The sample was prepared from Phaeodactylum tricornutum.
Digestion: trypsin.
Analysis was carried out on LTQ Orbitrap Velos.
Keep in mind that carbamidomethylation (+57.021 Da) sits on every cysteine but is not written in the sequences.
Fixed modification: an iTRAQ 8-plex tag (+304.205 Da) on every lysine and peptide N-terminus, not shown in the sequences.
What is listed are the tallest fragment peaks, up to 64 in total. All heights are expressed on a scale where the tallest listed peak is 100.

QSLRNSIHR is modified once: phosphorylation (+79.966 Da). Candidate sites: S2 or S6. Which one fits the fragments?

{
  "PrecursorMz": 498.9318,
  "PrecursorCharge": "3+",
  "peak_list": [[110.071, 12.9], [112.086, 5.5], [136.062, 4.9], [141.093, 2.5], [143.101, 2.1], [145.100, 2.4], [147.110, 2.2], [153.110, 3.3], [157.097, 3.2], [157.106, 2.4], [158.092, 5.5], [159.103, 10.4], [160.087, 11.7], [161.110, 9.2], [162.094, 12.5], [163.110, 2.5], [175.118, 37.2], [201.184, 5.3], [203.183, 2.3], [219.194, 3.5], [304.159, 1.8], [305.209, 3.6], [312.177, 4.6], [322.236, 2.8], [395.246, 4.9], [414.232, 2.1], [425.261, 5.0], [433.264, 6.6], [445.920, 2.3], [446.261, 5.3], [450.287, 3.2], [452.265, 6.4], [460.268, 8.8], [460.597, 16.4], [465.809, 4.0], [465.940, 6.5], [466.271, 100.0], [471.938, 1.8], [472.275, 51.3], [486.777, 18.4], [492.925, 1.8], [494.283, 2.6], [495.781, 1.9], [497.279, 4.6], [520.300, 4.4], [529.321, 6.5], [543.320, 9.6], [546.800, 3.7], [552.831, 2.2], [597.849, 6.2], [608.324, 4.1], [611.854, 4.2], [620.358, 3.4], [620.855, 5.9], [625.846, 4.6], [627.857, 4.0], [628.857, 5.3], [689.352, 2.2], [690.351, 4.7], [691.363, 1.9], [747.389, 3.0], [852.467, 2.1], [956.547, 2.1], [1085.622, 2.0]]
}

For b4^2 at 395.246, b5^2 at 452.265 and b2 at 520.300, S6 gives a match and placement on S2 gives none. The site is S6, and the peptide is written QSLRNS[Phospho]IHR.

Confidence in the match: 0.99
Labelled peaks: H immonium 110.071 | R-17 immonium 112.086 | y1-18 157.106 | y1-17 158.092 | y1 175.118 | cleaved tag 305.209 | y2 312.177 | b4^2 395.246 | y3 425.261 | b1 433.264 | b5^2 452.265 | p-98^3 466.271 | b6-98^2 486.777 | p-18^3 492.925 | y4-98 494.283 | b2 520.300 | b7-98^2 543.320 | y5-98 608.324 | b8-98^2 611.854 | b7-98 1085.622